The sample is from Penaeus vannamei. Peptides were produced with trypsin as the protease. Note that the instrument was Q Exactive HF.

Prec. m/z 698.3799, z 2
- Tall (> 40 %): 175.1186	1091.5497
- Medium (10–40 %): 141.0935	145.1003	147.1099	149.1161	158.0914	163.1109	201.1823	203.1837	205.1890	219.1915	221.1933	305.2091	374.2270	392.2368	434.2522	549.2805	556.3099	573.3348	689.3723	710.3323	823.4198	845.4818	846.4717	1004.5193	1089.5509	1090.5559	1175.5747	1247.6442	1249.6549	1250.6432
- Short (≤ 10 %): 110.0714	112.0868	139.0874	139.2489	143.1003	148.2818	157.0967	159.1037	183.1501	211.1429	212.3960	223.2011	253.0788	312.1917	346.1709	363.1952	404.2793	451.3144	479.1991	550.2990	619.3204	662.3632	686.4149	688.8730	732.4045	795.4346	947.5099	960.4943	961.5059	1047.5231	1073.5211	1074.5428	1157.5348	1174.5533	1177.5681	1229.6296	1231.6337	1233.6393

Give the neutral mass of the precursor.
In daltons, 1394.745, from (m/z − 1.00728) × 2.

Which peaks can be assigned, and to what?
175.1186 = y1, 363.1952 = y3, 573.3348 = y5, 686.4149 = y6, 947.5099 = y8, 1004.5193 = y9, 710.3323 = b4, 823.4198 = b5, 158.0914 = y1-NH3, 346.1709 = y3-NH3, 556.3099 = y5-NH3, 795.4346 = a5, 689.3723 = p-H2O++, 312.1917 = internal PIT, 112.0868 = imm R-NH3, 305.2091 = tag ion

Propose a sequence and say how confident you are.
1. [iTRAQ8plex]-SGTC[Carbamidomethyl]LPITSR: 0.99

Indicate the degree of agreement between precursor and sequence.
The mass error is -3.0 ppm, as the calculated m/z is 698.3820.

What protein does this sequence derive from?
MAM and LDL-receptor class A domain-containing protein 1 (C7M84_003985, A0A3R7P772), residues 1387 to 1396.